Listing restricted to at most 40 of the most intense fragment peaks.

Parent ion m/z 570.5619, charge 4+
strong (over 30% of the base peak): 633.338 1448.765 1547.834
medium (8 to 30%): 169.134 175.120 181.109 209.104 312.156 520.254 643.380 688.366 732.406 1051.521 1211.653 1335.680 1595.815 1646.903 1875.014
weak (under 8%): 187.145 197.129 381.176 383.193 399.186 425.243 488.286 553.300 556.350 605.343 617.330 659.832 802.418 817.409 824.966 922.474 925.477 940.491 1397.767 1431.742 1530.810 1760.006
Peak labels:
175.120: y1
488.286: y4
617.330: y5
688.366: y6
817.409: y7
1051.521: y9
1335.680: y11
1448.765: y12
1547.834: y13
1646.903: y14
1875.014: y16
209.104: b2
520.254: b5
633.338: b6
732.406: b7
659.832: y11-NH3²⁺
1431.742: y12-NH3
1530.810: y13-NH3
181.109: a2
605.343: a6
169.134: internal-PV-CO
197.129: internal-PV
312.156: internal-PVD
383.193: internal-APVD
425.243: internal-PVDL
Ranked matches: {"HAPVDLVVLQRPHEAELAER": 0.99}
PTMs: none | Formula: C100H163N31O30 | Explained intensity: 83% | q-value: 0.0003 | Protein: D-inositol 3-phosphate glycosyltransferase (SRIMR7_08435, A0ABY3Z0Y8) | Residues: 58-77 | Measured neutral mass: 2278.218 Da

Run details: The sample comes from Streptomyces rimosus subsp. rimosus. Conditions of this sample: material: cells. Digestion was done with trypsin. Measurements were performed with Q Exactive HF as the instrument. Peaks come from MaxQuant's processed lists, in which most multiply charged fragments are given as 1+.